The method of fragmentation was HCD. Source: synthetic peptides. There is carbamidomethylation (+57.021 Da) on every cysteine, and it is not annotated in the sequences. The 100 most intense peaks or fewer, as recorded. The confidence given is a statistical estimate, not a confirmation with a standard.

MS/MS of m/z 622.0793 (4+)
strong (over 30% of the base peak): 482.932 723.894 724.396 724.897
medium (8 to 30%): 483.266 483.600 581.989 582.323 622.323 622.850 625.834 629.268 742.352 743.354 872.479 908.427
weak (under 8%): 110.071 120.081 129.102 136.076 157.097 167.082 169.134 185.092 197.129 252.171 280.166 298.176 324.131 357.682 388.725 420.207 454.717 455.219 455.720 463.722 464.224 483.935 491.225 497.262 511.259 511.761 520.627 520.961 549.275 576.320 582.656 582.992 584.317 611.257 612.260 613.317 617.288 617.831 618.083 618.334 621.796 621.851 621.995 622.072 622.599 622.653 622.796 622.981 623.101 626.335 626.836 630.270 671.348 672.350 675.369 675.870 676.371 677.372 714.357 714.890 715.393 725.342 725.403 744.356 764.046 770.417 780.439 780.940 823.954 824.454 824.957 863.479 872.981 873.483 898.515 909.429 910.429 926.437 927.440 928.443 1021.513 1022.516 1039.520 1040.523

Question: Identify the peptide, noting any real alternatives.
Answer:
1. EGHFSALPSLPVGSHAKVSSPQPR, probability 0.99

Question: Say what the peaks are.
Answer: Imm-H = 110.071; Imm-F = 120.081; int VG-28 = 129.102; int VG = 157.097; int PS-18 = 167.082; int PV-28 = 169.134; int PS = 185.092; int PV = 197.129; int LPS-18 = 280.166; int LPS = 298.176; b3 = 324.131; b8^2 = 420.207; b9-18^2 = 454.717; b9-18^2 iso1 = 455.219; b9-18^2 iso2 = 455.720; b9^2 = 463.722; b9^2 iso1 = 464.224; y14^3 = 482.932; y14^3 iso1 = 483.266; y14^3 iso2 = 483.600; y14^3 iso3 = 483.935; b10-18^2 = 511.259; b10-18^2 iso1 = 511.761; y15^3 = 520.627; y15^3 iso1 = 520.961; int PVGSHA = 549.275; y17^3 = 581.989; y17^3 iso1 = 582.323; y17^3 iso2 = 582.656; y17^3 iso3 = 582.992; y5 = 584.317; b6-18 = 611.257; b6-18 iso1 = 612.260; y12^2 = 625.834; y12^2 iso1 = 626.335; y12^2 iso2 = 626.836; b6 = 629.268; b6 iso1 = 630.270; y6 = 671.348; y6 iso1 = 672.350; y13^2 = 675.369; y13^2 iso1 = 675.870; y13^2 iso2 = 676.371; a7 = 714.357; y14-18^2 = 714.890; y14-18^2 iso1 = 715.393; y14^2 = 723.894; y14^2 iso1 = 724.396; y14^2 iso2 = 724.897; y14^2 iso3 = 725.403; b7 = 742.352; b7 iso1 = 743.354; b7 iso2 = 744.356; y7 = 770.417; y15^2 = 780.439; y15^2 iso1 = 780.940; y16^2 = 823.954; y16^2 iso1 = 824.454; y16^2 iso2 = 824.957; y17-18^2 = 863.479; y17^2 = 872.479; y17^2 iso1 = 872.981; y17^2 iso2 = 873.483; y8 = 898.515; b9-18 = 908.427; b9-18 iso1 = 909.429; b9-18 iso2 = 910.429; b9 = 926.437; b9 iso1 = 927.440; b9 iso2 = 928.443; b10-18 = 1021.513; b10-18 iso1 = 1022.516; b10 = 1039.520; b10 iso1 = 1040.523

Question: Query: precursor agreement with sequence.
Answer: The calculated m/z equals 622.0791; accordingly, the error equals +0.3 ppm.